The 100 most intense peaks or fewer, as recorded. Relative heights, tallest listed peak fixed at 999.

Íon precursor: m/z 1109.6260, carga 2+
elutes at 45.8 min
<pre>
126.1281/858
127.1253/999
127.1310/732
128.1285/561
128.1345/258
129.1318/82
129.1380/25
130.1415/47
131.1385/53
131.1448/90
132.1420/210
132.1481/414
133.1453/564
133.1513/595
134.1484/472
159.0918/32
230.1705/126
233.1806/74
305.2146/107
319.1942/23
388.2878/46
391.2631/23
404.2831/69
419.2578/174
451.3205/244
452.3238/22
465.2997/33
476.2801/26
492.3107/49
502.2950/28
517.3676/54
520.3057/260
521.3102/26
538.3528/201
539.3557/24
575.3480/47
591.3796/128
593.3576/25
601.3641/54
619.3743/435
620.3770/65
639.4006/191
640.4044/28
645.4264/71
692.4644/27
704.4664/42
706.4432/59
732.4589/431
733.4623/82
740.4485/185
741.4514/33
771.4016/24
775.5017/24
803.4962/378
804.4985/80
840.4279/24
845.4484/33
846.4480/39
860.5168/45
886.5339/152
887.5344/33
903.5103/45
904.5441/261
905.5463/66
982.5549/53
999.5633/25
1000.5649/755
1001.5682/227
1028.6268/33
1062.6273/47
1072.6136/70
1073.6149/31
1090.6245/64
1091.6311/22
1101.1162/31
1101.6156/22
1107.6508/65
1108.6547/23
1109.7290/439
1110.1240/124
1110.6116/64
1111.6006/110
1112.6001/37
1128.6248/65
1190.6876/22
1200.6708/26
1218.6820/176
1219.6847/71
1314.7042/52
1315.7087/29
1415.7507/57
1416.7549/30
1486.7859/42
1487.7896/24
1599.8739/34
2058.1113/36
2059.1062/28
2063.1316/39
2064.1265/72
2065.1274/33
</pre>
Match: (tmtpro)-NTVLATWQPYTTSK(tmtpro)
Confidence in the match: 99%
Precursor error: +3.8 ppm; Backbone bonds with an ion: 13 of 13; From protein: Eukaryotic translation initiation factor 2A (EIF2A, Q9BY44); Observed mass: 2217.237 Da; Order not fixed by the main ion series: none
Fragment ions: 451.3205 -> y1 +K(tmtpro); 538.3528 -> y2 +S; 639.4006 -> y3 +T; 740.4485 -> y4 +T; 903.5103 -> y5 +Y; 1000.5649 -> y6 +P; 1128.6248 -> y7 +Q; 1314.7042 -> y8 +W; 1415.7507 -> y9 +T; 1486.7859 -> y10 +A; 1599.8739 -> y11 +L; 419.2578 -> b1 +(tmtpro)-N; 520.3057 -> b2 +T; 619.3743 -> b3 +V; 732.4589 -> b4 +L; 803.4962 -> b5 +A; 904.5441 -> b6 +T; 1090.6245 -> b7 +W; 1218.6820 -> b8 +Q; 982.5549 -> y6-H2O; 1111.6006 -> y7-NH3; 502.2950 -> b2-H2O; 601.3641 -> b3-H2O; 886.5339 -> b6-H2O; 1072.6136 -> b7-H2O; 1200.6708 -> b8-H2O; 391.2631 -> a1; 492.3107 -> a2; 591.3796 -> a3; 704.4664 -> a4; 775.5017 -> a5; 1062.6273 -> a7; 1190.6876 -> a8; 1101.1162 -> parent-NH3++; 159.0918 -> imm W; 305.2146 -> whole tag; 126.1281 -> reporter; 127.1253 -> reporter; 127.1310 -> reporter; 128.1285 -> reporter; 128.1345 -> reporter; 129.1318 -> reporter; 129.1380 -> reporter; 130.1415 -> reporter; 131.1385 -> reporter; 131.1448 -> reporter; 132.1420 -> reporter; 132.1481 -> reporter; 133.1453 -> reporter; 133.1513 -> reporter; 134.1484 -> reporter; 452.3238 -> y1 13C; 521.3102 -> b2 13C; 539.3557 -> y2 13C; 620.3770 -> b3 13C; 640.4044 -> y3 13C; 733.4623 -> b4 13C; 741.4514 -> y4 13C; 804.4985 -> b5 13C; 887.5344 -> b6-H2O 13C; 905.5463 -> b6 13C; 1001.5682 -> y6 13C; 1073.6149 -> b7-H2O 13C; 1091.6311 -> b7 13C; 1101.6156 -> parent-NH3++ 13C; 1112.6001 -> y7-NH3 13C; 1219.6847 -> b8 13C; 1315.7087 -> y8 13C; 1416.7549 -> y9 13C; 1487.7896 -> y10 13C

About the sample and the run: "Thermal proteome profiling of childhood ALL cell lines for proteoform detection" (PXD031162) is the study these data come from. organism=Homo sapiens. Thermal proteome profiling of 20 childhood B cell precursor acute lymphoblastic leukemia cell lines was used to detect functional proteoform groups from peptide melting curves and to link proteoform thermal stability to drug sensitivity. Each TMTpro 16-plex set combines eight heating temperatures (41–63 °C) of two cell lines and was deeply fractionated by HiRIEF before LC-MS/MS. Sample conditions: material: cells; health: childhood B cell precursor acute lymphoblastic leukemia; extract: soluble protein after heat treatment; fraction: 56. Peptides were generated by digestion with trypsin. The spectra come from Q Exactive HF, and fragmentation was by HCD.